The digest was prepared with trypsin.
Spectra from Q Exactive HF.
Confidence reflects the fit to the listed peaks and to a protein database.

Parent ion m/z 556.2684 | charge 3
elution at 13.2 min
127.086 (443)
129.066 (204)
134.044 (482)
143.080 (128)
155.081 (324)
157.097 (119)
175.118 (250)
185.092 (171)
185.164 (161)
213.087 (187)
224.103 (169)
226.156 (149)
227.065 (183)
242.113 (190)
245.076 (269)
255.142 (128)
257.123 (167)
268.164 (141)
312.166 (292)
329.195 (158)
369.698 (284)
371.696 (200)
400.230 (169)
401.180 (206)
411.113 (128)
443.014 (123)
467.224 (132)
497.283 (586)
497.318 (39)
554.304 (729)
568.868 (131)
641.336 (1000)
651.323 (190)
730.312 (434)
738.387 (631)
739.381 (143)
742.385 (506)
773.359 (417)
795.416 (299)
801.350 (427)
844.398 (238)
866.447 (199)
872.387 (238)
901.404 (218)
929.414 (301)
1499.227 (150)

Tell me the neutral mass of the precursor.
Applying (m/z − 1.00728) × 3 yields 1665.783 Da.

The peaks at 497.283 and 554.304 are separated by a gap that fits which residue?
A gap of 57.021 fits glycine (G), residue mass 57.021.

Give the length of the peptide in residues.
Number of residues: 19.

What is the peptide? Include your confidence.
SGDRGEAGAAGPSGPAGPR (high, 99%)

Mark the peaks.
641.336 -> y7 | 554.304 -> y6 | 738.387 -> y8 | 497.283 -> y5 | 127.086 -> int. GP-CO | 730.312 -> b8 | 801.350 -> b9 | 155.081 -> int. GP | 929.414 -> b11 | 795.416 -> y9 | 312.166 -> y3-NH3 | 369.698 -> y8²⁺ | 175.118 -> y1 | 872.387 -> b10 | 401.180 -> b9²⁺ | 129.066 -> int. AG | 866.447 -> y10 | 242.113 -> int. GPS | 185.092 -> int. PS | 224.103 -> int. GPS-H2O | 400.230 -> y4 | 257.123 -> int. GAAG | 329.195 -> y3 | 467.224 -> int. PSGPAG | 255.142 -> y2-NH3 | 143.080 -> int. AA | 157.097 -> int. PS-CO

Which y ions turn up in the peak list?
y1, y3, y4, y5, y6, y7, y8, y9 and y10.

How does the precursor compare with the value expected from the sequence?
The calculated m/z is 556.2679, so the error is +0.9 ppm.